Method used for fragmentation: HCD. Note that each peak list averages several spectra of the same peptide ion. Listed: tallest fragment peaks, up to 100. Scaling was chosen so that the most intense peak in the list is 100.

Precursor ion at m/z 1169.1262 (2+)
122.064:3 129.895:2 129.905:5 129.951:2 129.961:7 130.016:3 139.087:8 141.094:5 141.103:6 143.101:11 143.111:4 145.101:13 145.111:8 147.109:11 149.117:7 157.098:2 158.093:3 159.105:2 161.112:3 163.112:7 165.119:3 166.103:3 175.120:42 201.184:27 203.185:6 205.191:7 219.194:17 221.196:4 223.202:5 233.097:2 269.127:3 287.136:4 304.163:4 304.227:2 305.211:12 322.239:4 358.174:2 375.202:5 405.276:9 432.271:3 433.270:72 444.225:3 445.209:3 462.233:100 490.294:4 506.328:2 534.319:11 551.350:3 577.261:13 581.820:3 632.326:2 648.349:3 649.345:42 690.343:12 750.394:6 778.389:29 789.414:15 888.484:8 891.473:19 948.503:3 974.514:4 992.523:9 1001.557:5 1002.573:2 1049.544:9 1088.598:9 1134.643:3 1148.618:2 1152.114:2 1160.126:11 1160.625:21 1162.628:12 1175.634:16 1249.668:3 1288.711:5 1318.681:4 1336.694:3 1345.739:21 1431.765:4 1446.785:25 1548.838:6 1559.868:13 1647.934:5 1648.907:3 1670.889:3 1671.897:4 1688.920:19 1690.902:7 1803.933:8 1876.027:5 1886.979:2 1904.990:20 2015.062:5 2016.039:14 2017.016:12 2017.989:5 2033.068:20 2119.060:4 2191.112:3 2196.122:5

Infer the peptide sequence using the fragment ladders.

The neutral mass calculated from the precursor m/z 1169.1262 and charge 2+ is 2336.238 Da.

For the y series, read from the C-terminus and start from water plus a proton (19.018):
y1 175.120: +156.102 = R
y2 304.163: +129.043 = E
y3 375.202: +71.039 = A
y4 462.233: +87.031 = S
y5 577.261: +115.028 = D
y6 690.343: +113.082 = L/I
y7 789.414: +99.071 = V
y8 888.484: +99.070 = V
y9 1001.557: +113.073 = L/I
y10 1088.598: +87.041 = S
y11 1175.634: +87.036 = S
y12 1288.711: +113.077 = L/I
y13 1345.739: +57.028 = G
y14 1446.785: +101.046 = T
y15 1559.868: +113.083 = L/I
y16 1688.920: +129.052 = E
y17 1803.933: +115.013 = D
y18 1904.990: +101.057 = T
From the last y ion to the whole peptide (MH+): 432.26 = Q with the terminal +304.21

The b ions, taken from the N-terminus, build up from a proton (1.007):
b1 433.270: +432.263 = Q with the terminal +304.21
b2 534.319: +101.049 = T
b3 649.345: +115.026 = D
b4 778.389: +129.044 = E
b5 891.473: +113.084 = L/I
b6 992.523: +101.050 = T
b7 1049.544: +57.021 = G
b8 1162.628: +113.084 = L/I
b9 1249.668: +87.040 = S
b10 1336.694: +87.026 = S
b12 1548.838: +212.144 = possibly L/I + V
b 1876.027: +327.189 = a stretch of undetermined residues

The peptide matched here is [iTRAQ8plex]-QTDELTGLSSLVVLDSAER; its mass is calculated as 2336.238 Da. Caveat: nothing in these steps tells L from I.

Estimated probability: 99%
Peak identities:
mz,ion
462.233,y4
433.270,b1
175.120,y1
649.345,b3
778.389,b4
1446.785,y14
1345.739,y13
1160.625,parent-17^2+
1904.990,y18
1688.920,y16
891.473,b5
1175.634,y11
789.414,y7
1559.868,y15
577.261,y5
305.211,tag ion
690.343,y6
1162.628,b8
534.319,b2
1160.126,parent-18^2+
405.276,a1
1049.544,b7
992.523,b6
1088.598,y10
888.484,y8
1803.933,y17
1548.838,b12
750.394,a4
1288.711,y12
1001.557,y9
1876.027,b15
375.202,y3
1647.934,b13
1671.897,y16-17
974.514,b6-18
1318.681,b10-18
287.136,y2-17
1431.765,b11-18
304.163,y2
1670.889,y16-18
1134.643,a8
158.093,y1-17
1249.668,b9
444.225,y4-18
1336.694,b10
445.209,y4-17
1002.573,y9 M+1
506.328,a2
358.174,y3-17
632.326,b3-17
1886.979,y18-18